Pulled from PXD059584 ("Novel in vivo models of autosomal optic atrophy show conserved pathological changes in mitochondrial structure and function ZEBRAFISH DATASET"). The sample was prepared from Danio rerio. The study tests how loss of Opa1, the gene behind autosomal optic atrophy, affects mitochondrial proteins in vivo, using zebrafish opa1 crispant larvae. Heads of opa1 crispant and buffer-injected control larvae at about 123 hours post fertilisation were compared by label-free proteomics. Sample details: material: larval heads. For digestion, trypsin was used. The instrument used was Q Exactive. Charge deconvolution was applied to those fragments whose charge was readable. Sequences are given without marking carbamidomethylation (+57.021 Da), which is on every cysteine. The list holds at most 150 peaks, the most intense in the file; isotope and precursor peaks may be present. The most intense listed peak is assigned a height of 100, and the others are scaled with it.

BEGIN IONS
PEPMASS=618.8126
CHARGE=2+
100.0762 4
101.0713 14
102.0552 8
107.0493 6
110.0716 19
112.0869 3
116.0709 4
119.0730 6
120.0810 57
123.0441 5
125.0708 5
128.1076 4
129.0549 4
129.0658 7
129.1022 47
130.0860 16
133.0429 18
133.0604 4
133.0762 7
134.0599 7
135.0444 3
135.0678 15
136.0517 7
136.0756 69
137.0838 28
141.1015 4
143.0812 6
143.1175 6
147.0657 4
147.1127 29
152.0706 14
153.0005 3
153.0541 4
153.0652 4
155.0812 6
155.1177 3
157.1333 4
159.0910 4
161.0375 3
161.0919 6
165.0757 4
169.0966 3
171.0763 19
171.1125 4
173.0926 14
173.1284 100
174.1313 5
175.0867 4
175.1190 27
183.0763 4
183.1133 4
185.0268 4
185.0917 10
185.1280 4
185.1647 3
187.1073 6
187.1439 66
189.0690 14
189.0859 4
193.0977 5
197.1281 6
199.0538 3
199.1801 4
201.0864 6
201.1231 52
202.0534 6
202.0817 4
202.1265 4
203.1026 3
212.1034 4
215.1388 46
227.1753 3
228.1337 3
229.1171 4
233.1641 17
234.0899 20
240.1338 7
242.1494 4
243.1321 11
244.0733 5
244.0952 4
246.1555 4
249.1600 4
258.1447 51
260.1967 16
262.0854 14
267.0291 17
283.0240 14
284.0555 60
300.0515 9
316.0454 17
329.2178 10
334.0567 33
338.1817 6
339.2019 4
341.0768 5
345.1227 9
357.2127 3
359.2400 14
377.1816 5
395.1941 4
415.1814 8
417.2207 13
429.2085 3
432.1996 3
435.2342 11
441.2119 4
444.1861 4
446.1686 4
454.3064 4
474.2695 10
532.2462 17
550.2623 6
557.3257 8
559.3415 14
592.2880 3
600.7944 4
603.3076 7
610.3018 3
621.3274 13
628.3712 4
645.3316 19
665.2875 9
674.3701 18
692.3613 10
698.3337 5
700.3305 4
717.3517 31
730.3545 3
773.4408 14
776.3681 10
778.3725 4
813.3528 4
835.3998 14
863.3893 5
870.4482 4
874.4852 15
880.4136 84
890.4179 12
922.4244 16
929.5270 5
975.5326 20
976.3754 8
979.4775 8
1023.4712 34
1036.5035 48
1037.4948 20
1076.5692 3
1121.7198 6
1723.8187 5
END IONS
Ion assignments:
102.0552 immonium E
112.0869 immonium R-NH3
136.0756 immonium Y
173.1284 a2
174.1313 a2 13C
175.1190 y1
183.1133 b2-H2O
201.1231 b2
202.1265 b2 13C
240.1338 b3-H2O
246.1555 y2
258.1447 b3
329.2178 a4
339.2019 b4-H2O
357.2127 b4
359.2400 y3
377.1816 int(VYN)
432.1996 y7-NH3^2
474.2695 y4
603.3076 y5
610.3018 parent-NH3^2
700.3305 y6-NH3
717.3517 y6
863.3893 y7-NH3
880.4136 y7
979.4775 y8
1036.5035 y9
Proposed sequence: SLGVYNEDLAR
Match confidence: firm
Not ruled out: none close
Elemental formula: C53H85N15O19 | Monoisotopic mass: 1235.6146 Da | Precursor error: -3.2 ppm | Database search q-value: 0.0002 | Taxon: Danio rerio | Neutral mass: 1235.611 Da | Residues the ladder does not order: S1-L2